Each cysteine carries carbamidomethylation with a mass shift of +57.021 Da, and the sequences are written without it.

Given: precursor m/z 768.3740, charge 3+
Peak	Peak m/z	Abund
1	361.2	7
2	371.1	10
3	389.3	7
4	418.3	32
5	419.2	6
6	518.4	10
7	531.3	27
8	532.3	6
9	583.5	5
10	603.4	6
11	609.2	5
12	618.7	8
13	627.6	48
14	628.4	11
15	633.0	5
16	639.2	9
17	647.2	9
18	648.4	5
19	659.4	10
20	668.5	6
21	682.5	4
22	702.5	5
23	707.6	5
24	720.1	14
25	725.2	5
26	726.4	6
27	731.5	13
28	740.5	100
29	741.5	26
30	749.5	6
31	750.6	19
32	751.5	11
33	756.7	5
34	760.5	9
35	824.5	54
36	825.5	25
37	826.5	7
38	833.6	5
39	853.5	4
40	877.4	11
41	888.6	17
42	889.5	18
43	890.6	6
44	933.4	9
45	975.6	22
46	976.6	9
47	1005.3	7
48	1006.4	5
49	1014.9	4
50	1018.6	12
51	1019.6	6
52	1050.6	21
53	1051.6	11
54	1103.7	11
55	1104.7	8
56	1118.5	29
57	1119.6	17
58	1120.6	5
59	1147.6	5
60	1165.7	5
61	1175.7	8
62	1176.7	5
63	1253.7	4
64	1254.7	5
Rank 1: M[Oxidation]IIDHVVPEPESSLTEAYEK
Match probability: 0.98
Modified residues: oxidation on M1
Elemental formula: C101H159N23O36S
Theoretical neutral mass: 2302.1039 Da
Precursor error: -1.6 ppm
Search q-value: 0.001
Protein match: Dihydropyrimidinase-related protein 3 (DPYSL3, Q14195)
Location: 103-122
Order not shown by the fragments: M1-V7, P8-E9, E11-S12, T15-A17, Y18-K20
Identified fragments:
  371.1 y6²⁺
  853.5 y7
  1253.7 y11
  627.6 y11²⁺
  824.5 b7
  1050.6 b9
  1147.6 b10
  682.5 b12²⁺
  933.4 b17²⁺
  731.5 y13-H2O²⁺
  888.6 b16-H2O²⁺
  639.2 b11²⁺ or y5
  740.5 y6 or y13²⁺
  825.5 b7 isotope
  1051.6 b9 isotope

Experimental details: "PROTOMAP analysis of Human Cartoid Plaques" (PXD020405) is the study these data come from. The sample was obtained from Homo sapiens. The peptides result from digestion with trypsin. Frag. method: CID. Fragment m/z values are accurate only to about 0.5.